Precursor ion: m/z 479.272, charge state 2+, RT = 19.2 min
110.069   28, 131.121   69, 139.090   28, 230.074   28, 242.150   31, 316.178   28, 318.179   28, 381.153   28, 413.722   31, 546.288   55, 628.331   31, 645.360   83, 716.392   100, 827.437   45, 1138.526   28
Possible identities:
1. LQAVLDNGK: 99%
Modifications: none
Formula: C41H72N12O14
Matched intensity: 63%
Cleavages seen: 4 of 8
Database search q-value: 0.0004
Protein's organism: Escherichia coli
Order not shown by the fragments: L1-Q2, L5-D6, N7-K9
Peak annotations:
242.150 b2
318.179 y3
413.722 y8-H2O^2+
546.288 y5
628.331 y6-NH3
645.360 y6
716.392 y7
827.437 y8-NH3

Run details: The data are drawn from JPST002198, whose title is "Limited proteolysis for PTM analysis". Digestion: trypsin. These spectra were measured on TripleTOF 5600.